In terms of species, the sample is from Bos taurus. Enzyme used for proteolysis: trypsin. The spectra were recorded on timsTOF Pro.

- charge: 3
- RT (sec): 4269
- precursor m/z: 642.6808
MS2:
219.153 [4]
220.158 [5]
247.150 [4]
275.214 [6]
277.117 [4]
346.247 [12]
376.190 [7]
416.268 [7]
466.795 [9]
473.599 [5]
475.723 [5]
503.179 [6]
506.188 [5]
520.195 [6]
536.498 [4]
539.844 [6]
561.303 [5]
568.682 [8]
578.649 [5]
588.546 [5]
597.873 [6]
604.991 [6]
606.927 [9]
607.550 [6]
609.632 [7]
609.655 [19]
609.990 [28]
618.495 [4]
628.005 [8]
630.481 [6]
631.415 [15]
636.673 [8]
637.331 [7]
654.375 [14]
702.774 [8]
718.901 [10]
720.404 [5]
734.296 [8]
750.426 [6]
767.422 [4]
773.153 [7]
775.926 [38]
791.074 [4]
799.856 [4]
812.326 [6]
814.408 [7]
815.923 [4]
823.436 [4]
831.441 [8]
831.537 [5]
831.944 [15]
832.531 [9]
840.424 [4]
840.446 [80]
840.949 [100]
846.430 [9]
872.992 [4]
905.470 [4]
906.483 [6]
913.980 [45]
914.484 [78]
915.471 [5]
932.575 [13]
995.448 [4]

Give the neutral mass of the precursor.
Multiplying (m/z − 1.00728) by 3 gives a neutral mass of 1925.021 Da.

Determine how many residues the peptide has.
The peptide has 17 residues.

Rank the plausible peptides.
VFENEDFLTSLTALAKK (confident, 99%)

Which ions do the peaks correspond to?
ion	m/z
a2	219.15
int(FE)	277.12
y3	346.25
b3	376.19
y8++	416.27
y9++	466.80
int(NEDF)	506.19
y16+++	609.66
y16+++ M+1	609.99
y6	631.42
prec-H2O+++	636.67
y12++	654.38
y13++	718.90
b6	734.30
y14-NH3++	767.42
y14++	775.93
y15-H2O++	831.44
y8	831.54
y15-NH3++	831.94
y15++	840.45
y15++ M+1	840.95
y16-NH3++	905.47
y16++	913.98
y16++ M+1	914.48
y9	932.58